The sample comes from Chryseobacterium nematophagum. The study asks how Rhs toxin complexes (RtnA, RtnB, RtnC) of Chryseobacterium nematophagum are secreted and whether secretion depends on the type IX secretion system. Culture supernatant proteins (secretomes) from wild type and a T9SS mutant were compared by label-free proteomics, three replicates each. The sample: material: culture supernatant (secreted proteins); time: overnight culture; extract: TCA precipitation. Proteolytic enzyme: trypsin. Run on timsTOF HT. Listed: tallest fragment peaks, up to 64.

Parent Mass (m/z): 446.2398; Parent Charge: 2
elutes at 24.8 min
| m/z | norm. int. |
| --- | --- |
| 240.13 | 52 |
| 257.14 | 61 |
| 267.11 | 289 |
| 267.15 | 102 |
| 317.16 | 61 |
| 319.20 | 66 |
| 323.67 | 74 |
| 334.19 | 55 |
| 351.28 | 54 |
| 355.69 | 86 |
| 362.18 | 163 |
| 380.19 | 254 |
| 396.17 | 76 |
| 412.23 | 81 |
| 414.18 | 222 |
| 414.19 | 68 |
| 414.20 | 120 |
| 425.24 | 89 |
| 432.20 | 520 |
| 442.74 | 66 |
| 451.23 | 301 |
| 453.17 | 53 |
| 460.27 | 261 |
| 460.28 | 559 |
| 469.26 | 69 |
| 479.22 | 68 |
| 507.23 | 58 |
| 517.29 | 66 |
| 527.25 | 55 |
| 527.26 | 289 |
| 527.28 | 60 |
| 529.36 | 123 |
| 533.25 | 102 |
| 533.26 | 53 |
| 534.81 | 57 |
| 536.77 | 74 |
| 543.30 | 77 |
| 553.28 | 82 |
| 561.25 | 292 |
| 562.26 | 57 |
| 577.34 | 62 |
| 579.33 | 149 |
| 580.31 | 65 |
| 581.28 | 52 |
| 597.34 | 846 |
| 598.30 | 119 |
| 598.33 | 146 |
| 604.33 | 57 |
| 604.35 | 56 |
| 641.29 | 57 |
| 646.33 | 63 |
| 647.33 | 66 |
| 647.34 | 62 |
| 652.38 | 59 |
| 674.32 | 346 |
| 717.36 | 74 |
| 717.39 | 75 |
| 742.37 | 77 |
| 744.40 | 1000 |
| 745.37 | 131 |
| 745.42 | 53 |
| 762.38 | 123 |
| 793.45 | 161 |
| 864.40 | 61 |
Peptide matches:
1. FFHELAK (prob. 99%)
Mods: none | Molecular formula: C44H62N10O10 | Error: +0.0 ppm | Explained intensity: 61% | Bonds covered: 6 of 6 | Organism: Chryseobacterium nematophagum | Peptide ends: one end was not made by the enzyme | Residues the ladder does not order: none
Fragment annotation: 744.40 is y6, 597.34 is y5, 460.28 is y4, 432.20 is b3, 674.32 is b5, 451.23 is HELA internal, 561.25 is b4, 527.26 is FHEL internal, 267.11 is HE internal, 380.19 is HEL internal, 414.18 is FHE internal, 362.18 is HEL-H2O internal, 579.33 is y5-H2O, 745.37 is b6, 414.20 is b3-H2O, 267.15 is a2, 580.31 is y5-NH3